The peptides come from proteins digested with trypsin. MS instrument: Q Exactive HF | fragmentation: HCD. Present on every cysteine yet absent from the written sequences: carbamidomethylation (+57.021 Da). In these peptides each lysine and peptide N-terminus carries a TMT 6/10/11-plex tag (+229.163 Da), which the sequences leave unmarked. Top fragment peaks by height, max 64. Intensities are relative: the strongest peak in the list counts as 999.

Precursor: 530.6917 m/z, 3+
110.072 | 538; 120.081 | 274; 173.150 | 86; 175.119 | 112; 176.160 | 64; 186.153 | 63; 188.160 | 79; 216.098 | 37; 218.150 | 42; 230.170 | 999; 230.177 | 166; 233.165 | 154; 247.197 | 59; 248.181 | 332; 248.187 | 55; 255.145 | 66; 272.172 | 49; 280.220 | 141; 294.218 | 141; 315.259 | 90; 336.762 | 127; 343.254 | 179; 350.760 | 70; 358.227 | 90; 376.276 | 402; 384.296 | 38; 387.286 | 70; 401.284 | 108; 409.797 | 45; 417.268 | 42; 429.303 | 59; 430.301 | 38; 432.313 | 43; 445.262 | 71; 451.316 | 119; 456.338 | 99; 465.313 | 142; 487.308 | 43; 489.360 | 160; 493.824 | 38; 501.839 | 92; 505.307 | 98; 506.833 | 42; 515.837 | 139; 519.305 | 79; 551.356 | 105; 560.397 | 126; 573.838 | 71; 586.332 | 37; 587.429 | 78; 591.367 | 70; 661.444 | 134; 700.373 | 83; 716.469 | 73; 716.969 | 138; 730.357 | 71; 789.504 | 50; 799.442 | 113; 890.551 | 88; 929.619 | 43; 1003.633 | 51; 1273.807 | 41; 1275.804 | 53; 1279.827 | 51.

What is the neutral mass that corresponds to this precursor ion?
Mass (neutral) 1589.053 Da, computed as (m/z − 1.00728) × 3.

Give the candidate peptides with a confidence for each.
1. KITQTALK (confidence 99%)

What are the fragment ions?
230.170 cleaved tag
294.218 b1²⁺
350.760 b2²⁺
376.276 y1
401.284 b3²⁺
465.313 b4²⁺
489.360 y2
506.833 b5-H2O²⁺
515.837 b5²⁺
551.356 b6²⁺
560.397 y3
587.429 b1
661.444 y4
789.504 y5
890.551 y6
929.619 b4
1003.633 y7